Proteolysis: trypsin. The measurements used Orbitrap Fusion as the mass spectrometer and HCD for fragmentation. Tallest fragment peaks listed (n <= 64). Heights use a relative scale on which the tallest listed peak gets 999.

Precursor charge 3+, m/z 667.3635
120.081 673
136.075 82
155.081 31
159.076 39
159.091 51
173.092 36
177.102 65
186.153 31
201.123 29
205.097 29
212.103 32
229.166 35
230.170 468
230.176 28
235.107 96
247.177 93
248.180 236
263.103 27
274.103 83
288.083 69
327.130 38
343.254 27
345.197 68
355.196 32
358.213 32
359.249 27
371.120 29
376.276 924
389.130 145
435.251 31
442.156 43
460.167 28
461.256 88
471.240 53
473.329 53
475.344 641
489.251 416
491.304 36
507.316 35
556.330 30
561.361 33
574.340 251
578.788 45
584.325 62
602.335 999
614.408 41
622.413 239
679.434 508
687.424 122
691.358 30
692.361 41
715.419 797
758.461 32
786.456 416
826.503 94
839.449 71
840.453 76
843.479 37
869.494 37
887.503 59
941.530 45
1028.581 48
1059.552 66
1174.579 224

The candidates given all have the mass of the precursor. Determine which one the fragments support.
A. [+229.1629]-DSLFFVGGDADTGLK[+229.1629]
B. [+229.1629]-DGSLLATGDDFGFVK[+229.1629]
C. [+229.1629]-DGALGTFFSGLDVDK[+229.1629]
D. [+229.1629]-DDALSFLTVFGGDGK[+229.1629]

Final answer: B, [+229.1629]-DGSLLATGDDFGFVK[+229.1629].

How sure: firm, 99%
Peak annotations: 376.276 [y1 +K[+229.1629]]; 475.344 [y2 +V]; 622.413 [y3 +F]; 679.434 [y4 +G]; 826.503 [y5 +F]; 941.530 [y6 +D]; 345.197 [b1 +[+229.1629]-D]; 489.251 [b3 +GS]; 602.335 [b4 +L]; 715.419 [b5 +L]; 786.456 [b6 +A]; 887.503 [b7 +T]; 1059.552 [b9 +GD]; 1174.579 [b10 +D]; 359.249 [y1-NH3]; 691.358 [y11-NH3++]; 471.240 [b3-H2O]; 584.325 [b4-H2O]; 869.494 [b7-H2O]; 461.256 [a3]; 574.340 [a4]; 687.424 [a5]; 758.461 [a6]; 155.081 [int. AT-H2O]; 159.076 [int. TG]; 173.092 [int. AT]; 177.102 [int. FG-CO]; 201.123 [int. SL]; 205.097 [int. FG]; 235.107 [int. DF-CO]; 263.103 [int. DF]; 274.103 [int. TGD]; 288.083 [int. GDD]; 389.130 [int. TGDD]; 120.081 [imm F]; 230.170 [cleaved tag]